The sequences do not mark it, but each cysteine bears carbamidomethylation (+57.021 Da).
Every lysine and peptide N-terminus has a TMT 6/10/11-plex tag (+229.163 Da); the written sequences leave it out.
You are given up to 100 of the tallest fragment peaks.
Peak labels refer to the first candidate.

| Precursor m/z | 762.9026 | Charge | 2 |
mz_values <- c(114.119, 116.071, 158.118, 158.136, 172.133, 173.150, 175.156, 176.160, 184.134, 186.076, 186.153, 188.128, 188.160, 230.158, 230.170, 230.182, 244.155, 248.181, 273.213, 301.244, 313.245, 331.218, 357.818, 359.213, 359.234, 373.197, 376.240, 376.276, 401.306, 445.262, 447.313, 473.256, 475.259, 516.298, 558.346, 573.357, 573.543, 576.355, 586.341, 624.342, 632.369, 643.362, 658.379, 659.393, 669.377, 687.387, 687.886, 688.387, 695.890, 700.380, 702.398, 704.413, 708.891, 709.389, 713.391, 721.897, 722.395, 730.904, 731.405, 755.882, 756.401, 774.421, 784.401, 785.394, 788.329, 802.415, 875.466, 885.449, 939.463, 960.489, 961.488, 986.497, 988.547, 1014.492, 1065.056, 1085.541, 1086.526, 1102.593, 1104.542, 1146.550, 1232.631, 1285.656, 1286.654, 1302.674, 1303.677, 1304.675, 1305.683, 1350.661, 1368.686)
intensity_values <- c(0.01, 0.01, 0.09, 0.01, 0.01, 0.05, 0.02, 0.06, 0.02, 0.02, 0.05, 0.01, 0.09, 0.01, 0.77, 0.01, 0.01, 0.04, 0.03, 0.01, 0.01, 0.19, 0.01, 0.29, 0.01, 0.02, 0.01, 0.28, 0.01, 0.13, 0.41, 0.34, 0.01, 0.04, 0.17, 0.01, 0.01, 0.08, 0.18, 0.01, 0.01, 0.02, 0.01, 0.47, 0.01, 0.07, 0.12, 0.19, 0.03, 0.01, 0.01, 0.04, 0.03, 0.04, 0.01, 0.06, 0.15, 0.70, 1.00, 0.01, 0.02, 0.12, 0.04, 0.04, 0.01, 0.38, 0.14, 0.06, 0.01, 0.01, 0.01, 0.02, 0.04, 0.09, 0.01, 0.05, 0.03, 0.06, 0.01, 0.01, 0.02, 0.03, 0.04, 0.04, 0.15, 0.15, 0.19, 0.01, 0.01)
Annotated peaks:
  230.170 intact tag
  331.218 a1
  359.213 b1
  376.276 y1
  445.262 a2
  447.313 y2
  473.256 b2
  558.346 a3
  576.355 y3
  586.341 b3
  659.393 a4
  669.377 b4-18
  687.387 b4
  730.904 prec-64(2+)
  731.405 prec-64(2+) iso1
  774.421 a5
  784.401 b5-18
  785.394 b5-17
  802.415 b5
  875.466 y6-64
  885.449 b6-64
  939.463 y6
  988.547 y7-64
  1014.492 b7-64
  1102.593 y8-64
Assignment: ENLTDM(+15.99)EAK 0.99
PTMs: oxidation on M6
Intensity explained: 72%
Protein match: CAP-Gly domain-containing linker protein 1 (Clip1, Q922J3)
Precursor neutral mass: 1523.791 Da

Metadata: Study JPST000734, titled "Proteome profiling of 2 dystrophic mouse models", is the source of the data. The sample comes from Mus musculus. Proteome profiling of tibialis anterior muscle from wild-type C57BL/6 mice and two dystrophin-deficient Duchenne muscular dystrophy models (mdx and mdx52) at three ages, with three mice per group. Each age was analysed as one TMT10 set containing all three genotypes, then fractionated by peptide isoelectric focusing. Recorded for this sample: strain: C57BL/6 background; material: tibialis anterior muscle; health: mixed: healthy and Duchenne muscular dystrophy models; time: 16 weeks of age; multiplexed genotypes: wild type, mdx, mdx52 (3 mice each); fraction: IEF fraction 25. For digestion, trypsin was used. Instrument and fragmentation method: Q Exactive, HCD.